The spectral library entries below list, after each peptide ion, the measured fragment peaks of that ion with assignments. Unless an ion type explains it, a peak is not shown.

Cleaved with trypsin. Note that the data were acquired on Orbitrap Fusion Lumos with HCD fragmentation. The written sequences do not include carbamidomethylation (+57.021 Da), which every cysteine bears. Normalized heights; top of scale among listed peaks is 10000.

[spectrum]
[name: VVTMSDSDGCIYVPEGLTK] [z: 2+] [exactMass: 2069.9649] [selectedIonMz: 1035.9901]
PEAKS
129.1027   477 y1-H2O; 136.0762   367 imm Y; 147.1133   261 y1; 171.1498   1031 a2
199.1447   950 b2; 201.1241   218 int VT; 205.1012   491 int TM-CO; 219.0807   146 int MS
227.1033   135 int PE; 233.0962   357 int TM; 248.1614   560 y2; 282.1823   914 b3-H2O
284.1252   276 int PEG; 300.1930   1646 b3; 320.1286   238 int TMS; 361.2459   135 y3
397.2097   517 int PEGL; 405.1268   161 int SDSD; 413.2234   289 b4-H2O; 418.2678   891 y4
431.2333   134 b4; 435.1564   284 int TMSD; 498.2575   312 int PEGLT; 500.2564   160 b5-H2O
547.3104   189 y5; 626.3530   518 y6-H2O; 633.2917   151 b6; 644.3635   10000 y6
743.4318   1287 y7; 835.3521   162 b8; 906.4951   1287 y8; 1019.5801   461 y9
1179.6091   204 y10; 1236.6304   633 y11; 1351.6594   265 y12; 1438.6902   316 y13
1553.7159   182 y14; 1554.7200   205 y14 isotope; 1640.7395   269 y15
P(correct): 99%

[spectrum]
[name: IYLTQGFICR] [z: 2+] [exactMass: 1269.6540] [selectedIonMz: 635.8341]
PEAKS
120.0812   3980 imm F; 136.0762   10000 imm Y; 175.1195   2705 y1; 249.1607   6484 a2
277.1558   5387 b2; 652.3260   3101 y5; 780.3845   2391 y6; 881.4322   4267 y7
994.5165   3580 y8
P(correct): 95%

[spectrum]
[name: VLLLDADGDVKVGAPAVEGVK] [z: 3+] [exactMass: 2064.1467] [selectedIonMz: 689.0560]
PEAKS
129.1027   3127 y1-H2O; 147.1134   826 y1; 185.1655   9443 a2; 199.1812   2615 int LL-CO
213.1605   7427 b2; 227.1763   1451 int LL; 228.1353   539 int VGA; 286.1409   757 int VEG
303.2041   730 y3; 326.2452   2708 b3; 342.2040   637 int LLD; 577.3529   538 y12++
663.3771   1197 y14++; 699.4062   1713 y7; 720.8907   906 y15++; 756.4088   1914 y16++
813.9232   6816 y17++; 827.4649   2510 y9; 870.4648   7271 y18++; 926.5327   1741 y10
927.0073   10000 y19++; 983.5488   1150 y20++; 1054.6293   944 y11; 1153.6970   572 y12
P(correct): 99%

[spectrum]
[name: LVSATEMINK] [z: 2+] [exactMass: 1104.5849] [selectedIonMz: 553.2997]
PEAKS
84.0448   1027 imm E-H2O; 84.0812   1428 imm K-NH3; 86.0968   10000 imm L/I; 102.0554   571 imm E
104.0533   569 imm M; 129.1027   3984 y1-H2O; 130.0868   687 y1-NH3; 147.1134   1256 y1
185.1655   7354 a2; 213.1605   2340 b2; 261.1571   847 y2; 735.3721   634 y6
806.4097   420 y7; 876.4234   1115 y8-NH3; 893.4408   3975 y8
P(correct): 99%

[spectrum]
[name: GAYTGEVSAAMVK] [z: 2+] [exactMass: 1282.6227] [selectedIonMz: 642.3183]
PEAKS
101.0714   511 a2; 129.0664   312 b2; 129.1027   668 y1-H2O; 130.0868   369 y1-NH3
136.0762   10000 imm Y; 147.1134   851 y1; 159.0770   270 int TG; 230.1145   174 int SAA
237.1243   1754 int YT-CO; 246.1823   729 y2; 247.1087   869 int YT-H2O; 265.1194   1656 int YT
288.1203   385 int TGE; 292.1306   1525 b3; 361.1554   183 int SAAM; 365.1837   192 a4
375.1681   408 b4-H2O; 377.2235   688 y3; 393.1789   1311 b4; 432.1903   278 b5-H2O
448.2609   588 y4; 450.2007   165 b5; 451.1848   165 int YTGE; 519.2982   580 y5
561.2329   385 b6-H2O; 569.2869   944 y11-H2O++; 578.2922   244 y11++; 579.2433   180 b6
606.3309   2279 y6; 633.3162   1295 parent-H2O++; 660.3022   171 b7-H2O; 705.3994   1959 y7
834.4417   1137 y8; 891.4637   5010 y9; 974.5016   172 y10-H2O; 992.5118   3105 y10
1155.5758   218 y11
P(correct): 99%

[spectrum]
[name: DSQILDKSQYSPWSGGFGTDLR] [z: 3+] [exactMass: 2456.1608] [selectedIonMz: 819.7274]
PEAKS
120.0811   3841 imm F; 136.0760   10000 imm Y; 159.0919   2200 imm W; 175.1193   2290 y1
256.0933   1635 int GTD-H2O; 274.1039   1774 int GTD; 288.2037   4558 y2; 331.1254   1562 b3
444.2293   2271 b8++; 561.3002   1356 y5; 596.7920   3862 y11++; 765.3922   1603 y7
804.4056   2409 y8-H2O; 822.4119   6630 y8; 909.4439   6365 y9; 1095.5240   1914 y10
1192.5759   4849 y11; 1265.6008   2144 b11
P(correct): 99%